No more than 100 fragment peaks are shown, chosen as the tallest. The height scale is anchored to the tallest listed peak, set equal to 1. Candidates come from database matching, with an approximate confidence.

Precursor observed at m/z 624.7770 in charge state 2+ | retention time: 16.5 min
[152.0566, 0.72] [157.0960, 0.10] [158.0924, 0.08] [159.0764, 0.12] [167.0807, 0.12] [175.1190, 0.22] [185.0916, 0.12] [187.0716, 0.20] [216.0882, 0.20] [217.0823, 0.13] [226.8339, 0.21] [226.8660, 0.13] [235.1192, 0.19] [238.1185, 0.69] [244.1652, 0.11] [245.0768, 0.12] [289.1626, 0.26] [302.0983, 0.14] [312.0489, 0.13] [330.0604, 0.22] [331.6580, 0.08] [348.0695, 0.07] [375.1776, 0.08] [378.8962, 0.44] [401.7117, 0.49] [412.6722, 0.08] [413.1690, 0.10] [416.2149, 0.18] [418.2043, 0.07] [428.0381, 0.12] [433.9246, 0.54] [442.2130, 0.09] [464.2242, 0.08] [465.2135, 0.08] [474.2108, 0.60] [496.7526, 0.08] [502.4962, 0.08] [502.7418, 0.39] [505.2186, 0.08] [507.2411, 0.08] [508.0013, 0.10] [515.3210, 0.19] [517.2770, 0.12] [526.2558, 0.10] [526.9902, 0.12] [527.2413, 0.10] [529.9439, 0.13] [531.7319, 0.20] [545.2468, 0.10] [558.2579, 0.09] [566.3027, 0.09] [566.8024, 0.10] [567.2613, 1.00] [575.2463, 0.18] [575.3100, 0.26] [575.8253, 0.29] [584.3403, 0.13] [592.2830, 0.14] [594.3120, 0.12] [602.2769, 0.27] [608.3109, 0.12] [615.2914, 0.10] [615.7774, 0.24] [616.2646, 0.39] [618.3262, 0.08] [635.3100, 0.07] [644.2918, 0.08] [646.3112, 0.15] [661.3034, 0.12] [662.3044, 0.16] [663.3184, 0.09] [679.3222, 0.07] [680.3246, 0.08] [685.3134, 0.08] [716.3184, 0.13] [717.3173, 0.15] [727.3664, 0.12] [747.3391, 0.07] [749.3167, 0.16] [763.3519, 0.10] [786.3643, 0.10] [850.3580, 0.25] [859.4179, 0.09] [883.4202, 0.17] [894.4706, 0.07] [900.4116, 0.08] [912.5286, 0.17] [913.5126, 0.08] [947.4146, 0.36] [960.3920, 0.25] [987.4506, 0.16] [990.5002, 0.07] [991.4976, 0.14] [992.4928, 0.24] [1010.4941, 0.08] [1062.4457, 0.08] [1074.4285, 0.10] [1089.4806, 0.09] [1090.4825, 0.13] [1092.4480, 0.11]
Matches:
#1 DESDREVEGGR	very high, 99%
Chemical formula: C47H77N17O23
Monoisotopic mass: 1247.5378 Da
Protein's organism: Escherichia coli
Order not shown by the fragments: S3-D4
Peak annotations: 158.09 is y1-NH3; 175.12 is y1; 217.08 is a2; 245.08 is b2; 289.16 is y3; 401.71 is y7(2+); 418.20 is y4; 502.74 is y9(2+); 517.28 is y5; 558.26 is y10-H2O(2+); 567.26 is y10(2+); 615.78 is prec-H2O(2+); 616.26 is prec-NH3(2+); 646.31 is y6; 900.41 is y8-NH3; 960.39 is b8; 987.45 is y9-NH3; 1074.43 is b10

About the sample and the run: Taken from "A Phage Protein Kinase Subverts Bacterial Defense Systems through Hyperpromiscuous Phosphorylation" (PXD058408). Sample source (organism): Escherichia coli. Experimental condition: material: cells. The digest was prepared with trypsin. Precursors were fragmented using HCD.